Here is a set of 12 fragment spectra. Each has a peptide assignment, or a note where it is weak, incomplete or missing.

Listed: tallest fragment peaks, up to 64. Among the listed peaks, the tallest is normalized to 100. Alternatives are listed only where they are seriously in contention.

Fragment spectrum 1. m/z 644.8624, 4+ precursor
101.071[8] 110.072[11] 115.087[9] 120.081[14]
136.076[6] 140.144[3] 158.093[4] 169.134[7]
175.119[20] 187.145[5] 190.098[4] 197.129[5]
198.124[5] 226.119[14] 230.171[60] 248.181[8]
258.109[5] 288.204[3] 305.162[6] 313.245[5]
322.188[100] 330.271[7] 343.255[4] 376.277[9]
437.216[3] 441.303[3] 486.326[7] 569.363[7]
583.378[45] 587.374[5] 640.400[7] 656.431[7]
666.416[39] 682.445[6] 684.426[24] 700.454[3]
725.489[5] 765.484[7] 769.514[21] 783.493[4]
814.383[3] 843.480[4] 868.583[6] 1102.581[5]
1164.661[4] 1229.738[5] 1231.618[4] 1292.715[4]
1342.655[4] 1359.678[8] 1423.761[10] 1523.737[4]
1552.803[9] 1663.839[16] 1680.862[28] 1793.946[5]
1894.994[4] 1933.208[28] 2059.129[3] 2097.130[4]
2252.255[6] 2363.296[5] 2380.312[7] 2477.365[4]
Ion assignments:
y(1) +R	175.119
y(2) +F	322.188
y(3) +D	437.216
y(7)	1164.661
y(8) +Q	1292.715
y(9) +M	1423.761
y(10) +E	1552.803
y(11) +Q	1680.862
y(12) +I	1793.946
y(13) +T	1894.994
y(14) +K[TMT6plex]	2252.255
y(15) +Q	2380.312
y(16) +P	2477.365
b(2) +VP	197.129
b(4) +QK[TMT6plex]	682.445
b(5) +T	783.493
y(1)-NH3	158.093
y(2)-NH3	305.162
y(11)-NH3	1663.839
y(15)-NH3	2363.296
b(5)-H2O	765.484
a(2)	169.134
internal PQ-CO	198.124
internal PQ	226.119
internal QE	258.109
internal QK[TMT6plex]	486.326
internal QK[TMT6plex]T-H2O	569.363
internal PQK[TMT6plex]	583.378
internal QK[TMT6plex]T	587.374
internal PQK[TMT6plex]T	684.426
internal QK[TMT6plex]TI	700.454
immonium Q	101.071
immonium F	120.081
whole tag	230.171
Proposed peptide: VPQK[TMT6plex]TIQEMQQK[TMT6plex]LEDFR
Match probability: 99%
Residues the ladder does not order: Q11-E14

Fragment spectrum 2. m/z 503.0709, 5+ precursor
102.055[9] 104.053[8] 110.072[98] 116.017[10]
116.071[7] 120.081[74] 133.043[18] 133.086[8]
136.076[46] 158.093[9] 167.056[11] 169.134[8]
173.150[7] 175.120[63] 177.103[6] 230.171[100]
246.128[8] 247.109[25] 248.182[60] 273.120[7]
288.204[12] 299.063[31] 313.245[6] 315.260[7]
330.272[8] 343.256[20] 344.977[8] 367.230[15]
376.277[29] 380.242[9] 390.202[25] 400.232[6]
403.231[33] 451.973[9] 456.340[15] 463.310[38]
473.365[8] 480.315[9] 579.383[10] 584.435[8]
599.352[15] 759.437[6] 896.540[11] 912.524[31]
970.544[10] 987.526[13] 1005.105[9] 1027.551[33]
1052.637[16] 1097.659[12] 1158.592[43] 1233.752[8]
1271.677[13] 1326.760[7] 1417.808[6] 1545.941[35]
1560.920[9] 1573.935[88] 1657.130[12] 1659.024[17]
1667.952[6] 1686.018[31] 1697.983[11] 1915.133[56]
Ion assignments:
y(1) +R	175.120
y(5)	912.524
y(6) +D	1027.551
y(7) +M	1158.592
y(8) +I	1271.677
b(3) +LLK[TMT6plex]	584.435
y(1)-NH3	158.093
immonium E	102.055
immonium M	104.053
immonium H	110.072
immonium F	120.081
immonium C(cam)	133.043
immonium Y	136.076
whole tag	230.171
Proposed peptide: LLK[TMT6plex]EYGFC[Carbamidomethyl]IMDNHK[TMT6plex]ER
Match probability: 90%
Residues the ladder does not order: L1-K3, E4-C8, N12-E15

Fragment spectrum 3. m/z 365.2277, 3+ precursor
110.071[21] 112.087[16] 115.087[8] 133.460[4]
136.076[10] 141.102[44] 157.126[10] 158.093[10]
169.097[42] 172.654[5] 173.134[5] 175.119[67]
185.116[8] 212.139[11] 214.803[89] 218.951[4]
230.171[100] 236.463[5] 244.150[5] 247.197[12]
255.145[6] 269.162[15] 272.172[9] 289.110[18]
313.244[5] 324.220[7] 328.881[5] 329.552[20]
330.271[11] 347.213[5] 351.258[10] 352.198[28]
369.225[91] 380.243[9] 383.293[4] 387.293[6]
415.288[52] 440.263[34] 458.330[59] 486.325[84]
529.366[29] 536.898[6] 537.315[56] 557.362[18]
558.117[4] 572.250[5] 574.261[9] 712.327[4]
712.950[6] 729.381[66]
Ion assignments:
y(1) +R	175.119
y(2) +P	272.172
y(3) +P	369.225
y(3)++	185.116
y(4) +A	440.263
y(5) +P	537.315
y(5)++	269.162
b(2) +K[TMT6plex]G	415.288
b(3) +A	486.325
b(4) +A	557.362
y(1)-NH3	158.093
y(2)-NH3	255.145
y(3)-NH3	352.198
a(1)	330.271
a(2)	387.293
a(3)	458.330
a(4)	529.366
internal AP-CO	141.102
internal AP	169.097
immonium R-NH3	112.087
whole tag	230.171
Proposed peptide: K[TMT6plex]GAAPAPPR
Match probability: 95%
Residues the ladder does not order: K1-G2

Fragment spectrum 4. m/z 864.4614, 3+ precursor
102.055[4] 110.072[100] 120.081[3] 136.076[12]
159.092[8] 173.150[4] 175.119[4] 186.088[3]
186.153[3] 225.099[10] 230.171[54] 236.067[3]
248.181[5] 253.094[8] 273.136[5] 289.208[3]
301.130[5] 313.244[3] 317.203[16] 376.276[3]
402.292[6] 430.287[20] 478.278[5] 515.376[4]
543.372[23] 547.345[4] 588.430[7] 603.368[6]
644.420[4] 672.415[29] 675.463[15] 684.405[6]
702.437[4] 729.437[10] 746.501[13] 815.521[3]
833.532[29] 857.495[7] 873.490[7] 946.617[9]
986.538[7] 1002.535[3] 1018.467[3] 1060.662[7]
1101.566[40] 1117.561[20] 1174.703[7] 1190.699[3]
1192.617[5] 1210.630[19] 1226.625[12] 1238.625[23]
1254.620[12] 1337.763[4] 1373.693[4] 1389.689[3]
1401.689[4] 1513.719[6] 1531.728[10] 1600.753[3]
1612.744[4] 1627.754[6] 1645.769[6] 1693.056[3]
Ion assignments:
y(3) +K[TMT6plex]VL	588.430
y(4) +S	675.463
y(5) +A	746.501
y(6) +S	833.532
y(7) +L	946.617
y(8) +N	1060.662
y(9) +N	1174.703
y(10) +Y	1337.763
b(1) +[TMT6plex]-S	317.203
b(2) +L	430.287
b(3) +L	543.372
b(4) +E	672.415
b(5) +G	729.437
b(6) +Q	857.495
b(7) +E	986.538
b(8) +D	1101.566
b(9) +H[Oxidation]	1254.620
b(11) +YN	1531.728
b(12) +N	1645.769
y(6)-H2O	815.521
b(11)-H2O	1513.719
b(12)-H2O	1627.754
a(1)	289.208
a(2)	402.292
a(3)	515.376
a(4)	644.420
a(9)	1226.625
internal GQ	186.088
internal SASK[TMT6plex]	603.368
immonium E	102.055
immonium H	110.072
immonium Y	136.076
whole tag	230.171
Proposed peptide: [TMT6plex]-SLLEGQEDH[Oxidation]YNNLSASK[TMT6plex]VL
Match probability: 70%

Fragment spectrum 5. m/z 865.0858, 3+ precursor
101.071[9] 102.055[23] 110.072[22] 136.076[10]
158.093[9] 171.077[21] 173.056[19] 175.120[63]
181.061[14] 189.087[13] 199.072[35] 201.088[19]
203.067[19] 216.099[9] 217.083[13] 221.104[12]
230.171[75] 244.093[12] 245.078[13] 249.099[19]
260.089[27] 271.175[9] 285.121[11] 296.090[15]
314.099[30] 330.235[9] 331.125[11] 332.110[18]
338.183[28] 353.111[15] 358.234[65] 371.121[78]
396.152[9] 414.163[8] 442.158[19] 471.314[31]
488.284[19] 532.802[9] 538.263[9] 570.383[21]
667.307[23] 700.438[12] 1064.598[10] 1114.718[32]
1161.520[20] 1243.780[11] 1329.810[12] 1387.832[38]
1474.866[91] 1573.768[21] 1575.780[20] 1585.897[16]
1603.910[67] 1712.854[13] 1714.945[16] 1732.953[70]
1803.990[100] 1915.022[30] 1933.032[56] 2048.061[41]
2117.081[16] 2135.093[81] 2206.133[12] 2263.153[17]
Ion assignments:
y(1) +R	175.120
y(4) +EAL	488.284
y(6) +LV	700.438
y(8) +GK[TMT6plex]	1114.718
y(10) +SQ	1329.810
b(2) +ES	217.083
b(3) +D	332.110
y(1)-NH3	158.093
y(2)-NH3	271.175
y(18)-NH3	2117.081
b(2)-H2O	199.072
b(3)-H2O	314.099
b(4)-H2O	371.121
b(5)-H2O	442.158
a(1)	102.055
a(2)	189.087
internal GAS	216.099
internal DGA	244.093
internal SDG	260.089
internal SDGA	331.125
immonium Q	101.071
whole tag	230.171
Proposed peptide: ESDGASDEAEESGSQGK[TMT6plex]LVEALR
Match probability: 90%
Residues the ladder does not order: E1-S2, G4-G13, S14-Q15, G16-K17, L18-V19, E20-L22

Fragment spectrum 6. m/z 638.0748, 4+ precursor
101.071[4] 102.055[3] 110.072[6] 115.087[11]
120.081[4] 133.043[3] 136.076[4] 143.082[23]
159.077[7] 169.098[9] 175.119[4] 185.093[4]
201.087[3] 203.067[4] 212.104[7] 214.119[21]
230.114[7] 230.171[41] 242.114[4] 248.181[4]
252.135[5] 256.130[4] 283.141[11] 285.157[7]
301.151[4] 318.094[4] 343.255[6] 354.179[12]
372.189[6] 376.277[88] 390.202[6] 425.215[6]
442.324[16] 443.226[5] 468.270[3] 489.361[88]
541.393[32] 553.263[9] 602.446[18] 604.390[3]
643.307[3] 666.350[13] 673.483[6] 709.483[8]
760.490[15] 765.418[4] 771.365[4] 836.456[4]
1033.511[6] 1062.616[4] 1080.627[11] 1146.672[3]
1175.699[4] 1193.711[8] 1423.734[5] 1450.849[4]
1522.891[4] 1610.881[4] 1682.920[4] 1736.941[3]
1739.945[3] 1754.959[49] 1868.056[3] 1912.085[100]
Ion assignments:
y(1) +K[TMT6plex]	376.277
y(2) +L	489.361
y(3) +L	602.446
y(4) +A	673.483
b(2) +AA	143.082
b(3) +A	214.119
b(4) +A	285.157
b(5) +S	372.189
b(6) +A	443.226
b(8) +AE	643.307
b(10) +AG	771.365
b(5)-H2O	354.179
b(6)-H2O	425.215
a(2)	115.087
internal AAS-H2O	212.104
internal AAS	230.114
internal AAAS	301.151
internal DSD	318.094
immonium E	102.055
whole tag	230.171
Proposed peptide: AAAASAAEAGIATTGTEDSDDALLK[TMT6plex]
Match probability: 90%
Residues the ladder does not order: A7-E8, A9-G10, I11-D21

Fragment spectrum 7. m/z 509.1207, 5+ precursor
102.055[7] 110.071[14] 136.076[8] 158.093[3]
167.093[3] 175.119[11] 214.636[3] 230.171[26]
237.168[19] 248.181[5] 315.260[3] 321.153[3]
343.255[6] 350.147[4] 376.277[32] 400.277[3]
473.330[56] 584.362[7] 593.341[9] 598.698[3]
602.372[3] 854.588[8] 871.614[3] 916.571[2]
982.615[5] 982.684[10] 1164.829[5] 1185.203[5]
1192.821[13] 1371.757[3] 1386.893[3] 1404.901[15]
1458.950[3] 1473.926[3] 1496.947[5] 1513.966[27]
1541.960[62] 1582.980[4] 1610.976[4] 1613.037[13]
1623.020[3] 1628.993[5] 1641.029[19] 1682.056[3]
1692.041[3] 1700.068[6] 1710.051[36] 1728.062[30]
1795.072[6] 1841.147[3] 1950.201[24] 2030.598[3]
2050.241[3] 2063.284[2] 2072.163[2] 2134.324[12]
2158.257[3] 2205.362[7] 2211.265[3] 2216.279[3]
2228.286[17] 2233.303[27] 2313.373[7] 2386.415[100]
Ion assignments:
y(1) +K[TMT6plex]	376.277
y(2) +P	473.330
y(2)++	237.168
y(3) +E	602.372
b(5)	982.684
b(7) +PL	1192.821
b(9) +PD	1404.901
b(10) +H	1541.960
b(11) +V	1641.029
b(12) +S	1728.062
b(13) +I	1841.147
y(3)-H2O	584.362
y(7)-H2O	982.615
b(9)-H2O	1386.893
b(11)-H2O	1623.020
b(12)-H2O	1710.051
a(7)	1164.829
a(10)	1513.966
a(11)	1613.037
a(12)	1700.068
internal PDH	350.147
immonium E	102.055
immonium H	110.071
whole tag	230.171
Proposed peptide: IGPK[TMT6plex]K[TMT6plex]PLPDHVSIVEPK[TMT6plex]
Match probability: 99%
Residues the ladder does not order: I1-K5, P6-L7, P8-D9

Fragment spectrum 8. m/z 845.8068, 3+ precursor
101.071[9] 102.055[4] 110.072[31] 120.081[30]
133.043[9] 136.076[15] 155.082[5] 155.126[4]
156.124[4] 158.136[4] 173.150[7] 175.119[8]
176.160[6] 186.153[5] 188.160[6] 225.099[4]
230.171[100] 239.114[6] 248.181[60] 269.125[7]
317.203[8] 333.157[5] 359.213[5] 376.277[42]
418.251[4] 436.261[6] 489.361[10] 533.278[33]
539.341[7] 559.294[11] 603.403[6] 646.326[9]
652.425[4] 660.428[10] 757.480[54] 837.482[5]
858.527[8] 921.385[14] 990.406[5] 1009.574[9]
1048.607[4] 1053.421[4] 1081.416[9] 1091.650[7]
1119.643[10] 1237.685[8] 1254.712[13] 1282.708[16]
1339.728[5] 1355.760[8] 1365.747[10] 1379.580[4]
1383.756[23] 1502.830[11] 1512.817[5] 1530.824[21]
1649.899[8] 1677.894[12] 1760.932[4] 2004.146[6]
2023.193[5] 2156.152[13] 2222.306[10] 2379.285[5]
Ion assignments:
y(1) +K[TMT6plex]	376.277
y(2) +L	489.361
y(3) +N	603.403
y(4) +G	660.428
y(5) +P	757.480
y(6) +T	858.527
b(1) +[TMT6plex]-S	317.203
b(2) +T	418.251
b(3) +N[Deamidated]	533.278
b(6) +K[TMT6plex]GT	1048.607
b(7) +A	1119.643
b(8) +Y	1282.708
b(9) +T	1383.756
b(10) +F	1530.824
b(11) +F	1677.894
b(9)-H2O	1365.747
b(10)-H2O	1512.817
b(12)-H2O	1760.932
a(7)	1091.650
a(8)	1254.712
a(9)	1355.760
a(10)	1502.830
a(11)	1649.899
internal PG	155.082
internal PGN	269.125
immonium F	120.081
immonium Y	136.076
whole tag	230.171
Proposed peptide: [TMT6plex]-STN[Deamidated]K[TMT6plex]GTAYTFFTPGNLK[TMT6plex]
Match probability: 99%
Residues the ladder does not order: K4-T6

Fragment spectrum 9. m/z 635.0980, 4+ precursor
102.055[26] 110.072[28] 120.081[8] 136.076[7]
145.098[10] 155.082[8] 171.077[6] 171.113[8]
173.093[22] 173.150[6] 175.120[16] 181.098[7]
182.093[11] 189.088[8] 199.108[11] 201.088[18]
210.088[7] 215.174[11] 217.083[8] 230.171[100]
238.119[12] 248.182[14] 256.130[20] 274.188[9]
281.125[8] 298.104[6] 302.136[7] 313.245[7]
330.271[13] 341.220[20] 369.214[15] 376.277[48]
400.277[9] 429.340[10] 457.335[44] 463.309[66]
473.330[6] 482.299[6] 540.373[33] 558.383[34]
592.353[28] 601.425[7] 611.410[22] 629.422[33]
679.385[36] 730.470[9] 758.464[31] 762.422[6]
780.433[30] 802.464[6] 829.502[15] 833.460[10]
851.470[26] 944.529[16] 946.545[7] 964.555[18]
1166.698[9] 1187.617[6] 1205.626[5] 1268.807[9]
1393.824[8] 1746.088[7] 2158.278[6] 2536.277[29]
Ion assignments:
y(1) +K[TMT6plex]	376.277
y(2) +S	463.309
y(3) +E	592.353
y(4) +S	679.385
y(5) +T	780.433
y(6) +A	851.470
y(7) +L	964.555
b(2) +K[TMT6plex]V	457.335
b(3) +T	558.383
b(4) +A	629.422
b(5) +E	758.464
b(6) +A	829.502
b(7) +D	944.529
b(10) +SSS	1205.626
y(5)-H2O	762.422
y(6)-H2O	833.460
y(7)-H2O	946.545
b(3)-H2O	540.373
b(4)-H2O	611.410
b(10)-H2O	1187.617
a(1)	330.271
a(2)	429.340
a(4)	601.425
a(5)	730.470
internal TA-CO	145.098
internal TA-H2O	155.082
internal TS-H2O	171.077
internal GI	171.113
internal TA	173.093
internal PT-H2O	181.098
internal TS	189.088
internal PT	199.108
internal AE	201.088
internal SE	217.083
internal PTG-H2O	238.119
internal PTG	256.130
internal TAE	302.136
internal PTGI	369.214
internal PTGIL	482.299
immonium E	102.055
whole tag	230.171
Proposed peptide: K[TMT6plex]VTAEADSSSPTGILATSESK[TMT6plex]
Match probability: 99%
Residues the ladder does not order: K1-V2, P11-I14

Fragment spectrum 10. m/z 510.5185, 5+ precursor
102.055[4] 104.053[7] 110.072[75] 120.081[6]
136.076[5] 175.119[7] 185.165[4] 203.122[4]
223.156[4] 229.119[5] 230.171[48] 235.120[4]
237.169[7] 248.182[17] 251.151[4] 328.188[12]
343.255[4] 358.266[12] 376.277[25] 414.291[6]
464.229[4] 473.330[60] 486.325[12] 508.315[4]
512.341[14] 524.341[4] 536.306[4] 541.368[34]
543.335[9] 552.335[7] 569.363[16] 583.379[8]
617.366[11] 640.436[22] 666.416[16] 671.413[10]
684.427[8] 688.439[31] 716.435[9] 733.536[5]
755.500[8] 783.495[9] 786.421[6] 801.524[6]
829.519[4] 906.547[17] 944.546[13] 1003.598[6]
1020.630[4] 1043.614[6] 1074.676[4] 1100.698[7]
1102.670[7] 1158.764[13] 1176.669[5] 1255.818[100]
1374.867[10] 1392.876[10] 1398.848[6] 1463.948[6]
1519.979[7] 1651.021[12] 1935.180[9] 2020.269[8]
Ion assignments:
y(1) +K[TMT6plex]	376.277
y(2) +P	473.330
y(2)++	237.169
y(7)	1158.764
y(8) +P	1255.818
y(9) +H	1392.876
b(1) +[TMT6plex]-K	358.266
b(2) +Q	486.325
b(3) +M	617.366
b(4) +V	716.435
b(5) +I	829.519
b(6) +D	944.546
b(7) +V	1043.614
y(9)-H2O	1374.867
a(4)	688.439
a(5)	801.524
internal LH-CO	223.156
internal ID	229.119
internal HP	235.120
internal LH	251.151
internal VID	328.188
internal PGK[TMT6plex]	512.341
internal PGK[TMT6plex]A	583.379
internal PGK[TMT6plex]AT	684.427
internal PGK[TMT6plex]ATV	783.495
immonium M	104.053
immonium H	110.072
whole tag	230.171
Proposed peptide: [TMT6plex]-KQMVIDVLHPGK[TMT6plex]ATVPK[TMT6plex]
Match probability: 70%
Other possibilities: K[TMT6plex]QMVIDVLHPGK[TMT6plex]ATVPK[TMT6plex], 30%

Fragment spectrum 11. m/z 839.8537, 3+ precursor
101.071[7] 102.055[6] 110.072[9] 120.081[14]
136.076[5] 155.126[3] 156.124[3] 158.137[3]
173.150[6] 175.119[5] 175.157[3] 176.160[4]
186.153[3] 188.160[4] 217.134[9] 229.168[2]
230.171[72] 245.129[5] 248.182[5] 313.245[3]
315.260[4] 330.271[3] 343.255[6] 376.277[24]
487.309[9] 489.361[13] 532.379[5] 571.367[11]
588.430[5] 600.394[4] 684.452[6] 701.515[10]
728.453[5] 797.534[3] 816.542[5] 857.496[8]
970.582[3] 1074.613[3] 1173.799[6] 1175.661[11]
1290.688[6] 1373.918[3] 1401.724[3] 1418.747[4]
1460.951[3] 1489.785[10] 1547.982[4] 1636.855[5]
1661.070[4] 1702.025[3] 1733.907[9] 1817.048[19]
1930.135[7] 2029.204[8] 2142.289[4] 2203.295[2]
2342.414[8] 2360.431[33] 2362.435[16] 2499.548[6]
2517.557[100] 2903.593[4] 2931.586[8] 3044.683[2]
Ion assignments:
y(1) +K[TMT6plex]	376.277
y(2) +L	489.361
y(3) +V	588.430
y(4) +L	701.515
y(5) +D	816.542
y(6) +K[TMT6plex]	1173.799
y(8) +SI	1373.918
y(9) +S	1460.951
y(10) +S	1547.982
y(11) +L	1661.070
b(2) +K[TMT6plex]E	487.309
b(3) +L	600.394
b(4) +Q	728.453
b(5) +E	857.496
b(6) +L	970.582
b(11)	1702.025
b(12) +D	1817.048
b(13) +L	1930.135
b(14) +V	2029.204
b(15) +L	2142.289
a(1)	330.271
precursor	2517.557
immonium Q	101.071
immonium E	102.055
whole tag	230.171
Proposed peptide: K[TMT6plex]ELQELSSSIK[TMT6plex]DLVLK[TMT6plex]
Match probability: 75%
Other possibilities: [TMT6plex]-KELQELSSSIK[TMT6plex]DLVLK[TMT6plex], 20%

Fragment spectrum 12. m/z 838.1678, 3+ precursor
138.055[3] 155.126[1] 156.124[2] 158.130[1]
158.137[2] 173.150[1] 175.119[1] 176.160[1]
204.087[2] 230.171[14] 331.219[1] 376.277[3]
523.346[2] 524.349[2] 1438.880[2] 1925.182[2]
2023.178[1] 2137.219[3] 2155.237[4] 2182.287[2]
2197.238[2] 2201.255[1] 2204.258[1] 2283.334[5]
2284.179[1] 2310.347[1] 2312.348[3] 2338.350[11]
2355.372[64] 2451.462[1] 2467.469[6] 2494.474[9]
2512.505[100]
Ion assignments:
y(1) +K[TMT6plex]	376.277
y(10)	1925.182
y(12) +QE	2182.287
b(1) +[TMT6plex]-T	331.219
b(11)	2023.178
b(12) +N	2137.219
precursor	2512.505
whole tag	230.171
Proposed peptide: [TMT6plex]-TQEK[TMT6plex]EQIK[TMT6plex]TLNNK[TMT6plex] with a sodium ion in place of a proton (+21.982 Da); the site is not settled
Match probability: 40%

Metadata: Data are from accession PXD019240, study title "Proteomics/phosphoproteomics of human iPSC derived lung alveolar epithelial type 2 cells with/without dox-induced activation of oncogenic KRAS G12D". The sample was sourced from Homo sapiens. The protease used was trypsin. Measurements were performed with Q Exactive HF-X as the instrument. Charge deconvolution was applied to those fragments whose charge was readable.